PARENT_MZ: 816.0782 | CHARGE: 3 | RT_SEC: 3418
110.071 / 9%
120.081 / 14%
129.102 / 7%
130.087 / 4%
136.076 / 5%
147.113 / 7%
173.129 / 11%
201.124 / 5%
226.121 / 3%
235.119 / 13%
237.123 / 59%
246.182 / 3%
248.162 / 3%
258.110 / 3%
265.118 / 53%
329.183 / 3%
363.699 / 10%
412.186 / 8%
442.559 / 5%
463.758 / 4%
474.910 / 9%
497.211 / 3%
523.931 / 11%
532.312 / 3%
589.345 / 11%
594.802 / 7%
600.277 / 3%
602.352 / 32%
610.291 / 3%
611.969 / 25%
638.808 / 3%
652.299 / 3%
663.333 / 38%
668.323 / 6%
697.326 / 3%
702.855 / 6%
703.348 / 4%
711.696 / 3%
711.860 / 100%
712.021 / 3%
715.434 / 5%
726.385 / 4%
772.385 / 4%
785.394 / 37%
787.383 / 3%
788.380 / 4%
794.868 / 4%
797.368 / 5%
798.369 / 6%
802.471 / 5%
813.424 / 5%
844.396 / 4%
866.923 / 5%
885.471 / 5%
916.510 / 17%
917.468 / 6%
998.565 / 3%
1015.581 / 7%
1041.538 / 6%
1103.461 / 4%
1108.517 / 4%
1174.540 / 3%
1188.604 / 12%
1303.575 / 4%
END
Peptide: SLQEAKDIC(+57.02)EEQVNSLPGSITK, near certain
Mass error: +2.9 ppm
Matched intensity: 19%
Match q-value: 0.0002
Taxon: Homo sapiens
Neutral mass: 2445.213 Da
Termini: one end was not made by the enzyme
Stretches of unproven order: S1-L2, E4-D7, C9-E10, P17-I20
What each peak is: y1 = 147.11, y2 = 248.16, y6 = 602.35, y7 = 715.43, y8 = 802.47, y9 = 916.51, y10 = 1015.58, b2 = 201.12, b3 = 329.18, b7 = 772.39, b8 = 885.47, b10 = 1174.54, b11 = 1303.58, b11(2+) = 652.30, y1-18 = 129.10, y1-17 = 130.09, a2 = 173.13

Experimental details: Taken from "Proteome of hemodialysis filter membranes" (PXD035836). The sample material stems from Homo sapiens. Sample conditions: material: hemodialysis membrane eluate; clinical group: end stage renal disease; treatment: hemodialysis; extract: chaotropic buffer elution; time: day 5; method: Orbitrap Exploris 480 with FAIMS. The proteins underwent trypsin digestion. How were the ions fragmented? By HCD.